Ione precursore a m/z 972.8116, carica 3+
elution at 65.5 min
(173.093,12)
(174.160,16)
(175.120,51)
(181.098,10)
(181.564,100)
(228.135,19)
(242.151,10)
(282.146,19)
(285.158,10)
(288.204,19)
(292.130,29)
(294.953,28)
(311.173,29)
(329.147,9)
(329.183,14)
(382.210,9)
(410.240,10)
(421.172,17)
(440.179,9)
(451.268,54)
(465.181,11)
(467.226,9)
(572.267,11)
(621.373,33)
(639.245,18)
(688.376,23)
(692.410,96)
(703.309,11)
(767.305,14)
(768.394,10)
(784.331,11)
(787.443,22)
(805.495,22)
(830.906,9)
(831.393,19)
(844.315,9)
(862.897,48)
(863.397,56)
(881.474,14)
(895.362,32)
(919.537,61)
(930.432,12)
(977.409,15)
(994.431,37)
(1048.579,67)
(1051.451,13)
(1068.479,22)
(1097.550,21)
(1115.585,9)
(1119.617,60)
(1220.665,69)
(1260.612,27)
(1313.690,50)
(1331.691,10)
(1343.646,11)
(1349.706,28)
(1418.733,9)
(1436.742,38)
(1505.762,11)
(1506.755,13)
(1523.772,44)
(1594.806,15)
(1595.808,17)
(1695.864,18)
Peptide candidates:
- YQEAM[Oxidation]QQVGK[Acetyl]TASSETAENIAK[Acetyl]YIR, highly likely, 90%
Chemical formula: C124H198N34O45S; Error: +5.4 ppm; Explained intensity: 64%; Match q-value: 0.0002; Protein: GPN-loop GTPase 1 (NPA3, P47122); Organism: Saccharomyces cerevisiae; Precursor neutral mass: 2915.413 Da
Labelled peaks:
| m/z | ion |
|---|---|
| 175.120 | y1 |
| 288.204 | y2 |
| 451.268 | y3 |
| 621.373 | y4 |
| 692.410 | y5 |
| 805.495 | y6 |
| 919.537 | y7 |
| 1048.579 | y8 |
| 1119.617 | y9 |
| 1220.665 | y10 |
| 1349.706 | y11 |
| 1436.742 | y12 |
| 1523.772 | y13 |
| 1594.806 | y14 |
| 1695.864 | y15 |
| 292.130 | b2 |
| 421.172 | b3 |
| 639.245 | b5 |
| 767.305 | b6 |
| 895.362 | b7 |
| 994.431 | b8 |
| 1051.451 | b9 |
| 1331.691 | y11-H2O |
| 1418.733 | y12-H2O |
| 1505.762 | y13-H2O |
| 1506.755 | y13-NH3 |
| 703.309 | b6-CH4SO |
| 930.432 | b8-CH4SO |
| 977.409 | b8-NH3 |
| 173.093 | internal TA |
| 228.135 | internal QV |
| 242.151 | internal AK[Acetyl] |
| 285.158 | internal QVG |
| 311.173 | internal GK[Acetyl]T-H2O |
| 329.147 | internal QEA |
| 329.183 | internal GK[Acetyl]T |
| 1595.808 | y14+i |

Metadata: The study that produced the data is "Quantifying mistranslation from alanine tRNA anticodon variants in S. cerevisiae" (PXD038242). Organism: Saccharomyces cerevisiae. The sample: material: cells; medium: medium lacking leucine and uracil. Proteolysis: trypsin. Fragmentation by HCD; spectra measured on Orbitrap Eclipse.